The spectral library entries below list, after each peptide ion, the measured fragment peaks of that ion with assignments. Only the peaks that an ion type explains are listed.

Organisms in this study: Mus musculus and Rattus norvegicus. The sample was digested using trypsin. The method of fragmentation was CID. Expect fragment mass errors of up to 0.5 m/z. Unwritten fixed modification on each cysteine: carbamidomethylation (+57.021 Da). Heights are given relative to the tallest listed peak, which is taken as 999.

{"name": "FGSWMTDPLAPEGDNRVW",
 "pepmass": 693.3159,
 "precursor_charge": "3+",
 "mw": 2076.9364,
 "ions": [[478.35, 58, "b4"], [486.93, 999, "y8²⁺"], [522.52, 177, "y9²⁺"], [553.83, 26, "b10²⁺"], [574.29, 87, "y4"], [575.42, 30, "y4+i"], [609.30, 36, "b5"], [627.62, 265, "y11²⁺"], [746.39, 172, "y6"], [747.30, 77, "y6+i"], [825.31, 81, "b7"], [875.49, 87, "y7"], [876.53, 27, "y7+i"], [937.91, 621, "y16²⁺ or b17²⁺"], [954.46, 24, "y8-H2O"], [972.55, 131, "y8"], [973.49, 93, "y8+i"], [1035.56, 80, "b9"], [1106.51, 245, "b10"]]}
P(correct): 0.99